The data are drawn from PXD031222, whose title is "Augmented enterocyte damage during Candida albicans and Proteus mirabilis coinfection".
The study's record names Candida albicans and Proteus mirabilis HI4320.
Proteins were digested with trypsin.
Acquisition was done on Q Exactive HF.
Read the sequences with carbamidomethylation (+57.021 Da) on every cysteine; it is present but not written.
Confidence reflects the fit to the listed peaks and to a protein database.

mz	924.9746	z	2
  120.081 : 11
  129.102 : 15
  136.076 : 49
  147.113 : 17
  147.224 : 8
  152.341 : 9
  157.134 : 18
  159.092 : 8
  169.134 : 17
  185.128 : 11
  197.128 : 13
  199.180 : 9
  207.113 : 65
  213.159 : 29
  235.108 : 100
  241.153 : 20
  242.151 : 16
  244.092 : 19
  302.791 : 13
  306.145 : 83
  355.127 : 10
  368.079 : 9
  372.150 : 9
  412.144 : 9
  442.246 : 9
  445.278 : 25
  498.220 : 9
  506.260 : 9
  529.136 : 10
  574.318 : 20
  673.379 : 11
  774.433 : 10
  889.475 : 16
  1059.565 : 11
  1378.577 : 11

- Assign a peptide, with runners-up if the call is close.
  AYALQDQGLDTVEANLK
How sure: confident, 99%
Alternative assignments: -

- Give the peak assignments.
  147.113 y1, 445.278 y4, 574.318 y5, 673.379 y6, 774.433 y7, 889.475 y8, 1059.565 y10, 235.108 b2, 306.145 b3, 129.102 y1-H2O, 207.113 a2, 157.134 int AL-CO, 185.128 int AL, 242.151 int LQ, 244.092 int QD, 372.150 int QDQ, 136.076 immonium Y

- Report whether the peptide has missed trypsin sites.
  No, none.